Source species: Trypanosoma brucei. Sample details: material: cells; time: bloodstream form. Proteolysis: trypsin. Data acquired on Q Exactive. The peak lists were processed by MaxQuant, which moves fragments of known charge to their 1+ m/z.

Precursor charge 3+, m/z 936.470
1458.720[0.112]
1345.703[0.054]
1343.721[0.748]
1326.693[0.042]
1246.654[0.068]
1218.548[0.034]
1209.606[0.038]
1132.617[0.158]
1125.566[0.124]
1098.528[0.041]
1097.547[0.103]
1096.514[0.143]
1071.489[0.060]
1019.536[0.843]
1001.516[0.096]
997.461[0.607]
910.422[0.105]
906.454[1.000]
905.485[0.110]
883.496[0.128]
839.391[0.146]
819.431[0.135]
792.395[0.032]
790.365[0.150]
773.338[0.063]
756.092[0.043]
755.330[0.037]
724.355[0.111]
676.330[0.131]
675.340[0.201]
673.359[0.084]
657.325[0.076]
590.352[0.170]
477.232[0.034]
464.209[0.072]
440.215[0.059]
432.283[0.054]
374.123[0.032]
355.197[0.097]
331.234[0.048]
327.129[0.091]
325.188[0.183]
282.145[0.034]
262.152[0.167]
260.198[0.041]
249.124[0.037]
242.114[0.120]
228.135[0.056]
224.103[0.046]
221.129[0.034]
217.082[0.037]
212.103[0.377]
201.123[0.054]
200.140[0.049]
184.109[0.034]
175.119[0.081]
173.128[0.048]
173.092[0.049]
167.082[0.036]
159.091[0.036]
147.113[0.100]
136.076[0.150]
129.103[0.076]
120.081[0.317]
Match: ATSLTDSNPTTFLDPNILSNDGTTALK
Confidence in the match: very strong, 99%
Calculated monoisotopic mass: 2806.3872 Da; Intensity explained: 65%; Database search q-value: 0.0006; Protein match: Prolyl endopeptidase (Tb10.6k15.2520, Q38AG2); Residues: 102-128; Protein's organism: Trypanosoma brucei; Order not shown by the fragments: A1-T2, S3-N8, P9-D14, N20-D21, G22-T23
Labelled peaks: imm F = 120.081 | y1-H2O = 129.103 | y1 = 147.113 | b2 = 173.092 | int. SL-CO = 173.128 | int. NP-CO = 184.109 | int. NI-CO = 200.140 | int. SL = 201.123 | int. NP = 212.103 | int. TD = 217.082 | int. TF-CO = 221.129 | int. NI = 228.135 | b3-H2O = 242.114 | int. TF = 249.124 | y2 = 260.198 | int. PNI = 325.188 | int. DPN = 327.129 | y3 = 331.234 | b4-H2O = 355.197 | y4 = 432.283 | int. LDPN = 440.215 | int. TFLD = 477.232 | y6 = 590.352 | int. PTTFLD = 675.340 | b8-NH3 = 773.338 | b8 = 790.365 | y8 = 819.431 | y9 = 906.454 | y10 = 1019.536 | b11-H2O = 1071.489 | y11 = 1132.617 | y12 = 1246.654 | y13-NH3 = 1326.693 | y13 = 1343.721